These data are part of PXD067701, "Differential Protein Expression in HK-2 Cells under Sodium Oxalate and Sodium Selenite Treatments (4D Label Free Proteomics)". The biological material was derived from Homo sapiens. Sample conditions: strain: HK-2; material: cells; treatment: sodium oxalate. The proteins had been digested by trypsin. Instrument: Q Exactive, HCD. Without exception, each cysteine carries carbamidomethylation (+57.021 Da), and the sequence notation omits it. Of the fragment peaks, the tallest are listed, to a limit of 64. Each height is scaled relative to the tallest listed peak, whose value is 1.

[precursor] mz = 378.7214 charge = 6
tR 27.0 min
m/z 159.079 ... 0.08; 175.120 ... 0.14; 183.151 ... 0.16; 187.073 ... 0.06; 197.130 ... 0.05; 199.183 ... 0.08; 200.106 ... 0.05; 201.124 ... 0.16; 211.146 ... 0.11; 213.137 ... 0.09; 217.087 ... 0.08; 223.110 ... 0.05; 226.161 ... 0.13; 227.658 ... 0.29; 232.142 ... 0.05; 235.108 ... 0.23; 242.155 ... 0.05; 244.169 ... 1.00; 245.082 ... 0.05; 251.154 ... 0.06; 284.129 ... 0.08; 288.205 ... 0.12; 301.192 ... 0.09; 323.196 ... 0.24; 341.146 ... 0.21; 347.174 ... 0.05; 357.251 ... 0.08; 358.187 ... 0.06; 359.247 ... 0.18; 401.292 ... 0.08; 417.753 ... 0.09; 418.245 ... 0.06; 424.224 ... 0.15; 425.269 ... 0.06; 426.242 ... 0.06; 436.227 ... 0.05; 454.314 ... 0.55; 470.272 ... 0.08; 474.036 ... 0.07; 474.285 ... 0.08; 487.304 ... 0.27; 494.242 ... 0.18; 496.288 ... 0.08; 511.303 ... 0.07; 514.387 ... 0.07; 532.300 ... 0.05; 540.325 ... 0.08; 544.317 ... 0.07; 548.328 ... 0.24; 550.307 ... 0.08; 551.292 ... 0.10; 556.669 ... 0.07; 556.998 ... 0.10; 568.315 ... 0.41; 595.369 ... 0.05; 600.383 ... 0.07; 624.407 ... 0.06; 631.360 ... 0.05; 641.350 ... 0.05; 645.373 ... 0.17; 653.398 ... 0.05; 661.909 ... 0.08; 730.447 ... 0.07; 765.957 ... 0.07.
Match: TGEAQIHAHLVRPYVGIHLR
Match probability: 90%
Molecular formula: C102H163N33O26; Precursor mass error: +17.6 ppm; Share of listed intensity explained: 17%; Bonds covered: 9 of 19; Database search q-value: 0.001; Precursor neutral mass: 2266.285 Da; Residues whose order the peaks leave open: T1-G2, E3-I6, L10-V15, G16-I17
Peaks accounted for:
* 159.079 = b2
* 175.120 = y1
* 213.137 = y3++
* 288.205 = y2
* 341.146 = b4-H2O
* 425.269 = y3
* 487.304 = y12+++
* 556.669 = y14+++
* 595.369 = y5
* 653.398 = y11-NH3++
* 661.909 = y11++
* 730.447 = y12++
* 765.957 = y13++